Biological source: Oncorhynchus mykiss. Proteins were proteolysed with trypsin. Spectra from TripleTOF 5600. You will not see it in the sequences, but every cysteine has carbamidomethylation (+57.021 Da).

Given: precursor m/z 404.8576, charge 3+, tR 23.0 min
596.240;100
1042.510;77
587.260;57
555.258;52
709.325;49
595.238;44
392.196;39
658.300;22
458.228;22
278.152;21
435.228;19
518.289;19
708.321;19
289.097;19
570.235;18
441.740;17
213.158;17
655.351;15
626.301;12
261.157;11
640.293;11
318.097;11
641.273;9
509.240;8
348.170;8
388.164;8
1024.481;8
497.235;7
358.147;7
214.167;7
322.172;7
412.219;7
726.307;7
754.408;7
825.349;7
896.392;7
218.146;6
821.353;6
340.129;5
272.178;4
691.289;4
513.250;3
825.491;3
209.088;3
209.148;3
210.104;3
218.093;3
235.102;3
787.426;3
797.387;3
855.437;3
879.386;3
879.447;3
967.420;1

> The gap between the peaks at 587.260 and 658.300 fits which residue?
The distance between the peaks is 71.040, which fits the residue mass of alanine (A), 71.037.

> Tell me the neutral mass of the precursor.
Multiplying (m/z − 1.00728) by 3 gives a neutral mass of 1211.551 Da.

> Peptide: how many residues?
10 amino acid residues.

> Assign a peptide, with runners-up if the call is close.
#1 KDVDEAYMNK (confidence 0.99)

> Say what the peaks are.
- 261.157: y2
- 392.196: y3
- 458.228: b4
- 555.258: y4
- 570.235: b5-17
- 587.260: b5
- 626.301: y5
- 640.293: b6-18
- 641.273: b6-17
- 658.300: b6
- 821.353: b7

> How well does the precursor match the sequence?
Calc. m/z 404.8570, error +1.4 ppm.

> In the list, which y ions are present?
y2, y3, y4 and y5.

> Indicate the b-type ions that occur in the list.
b4, b5, b6 and b7.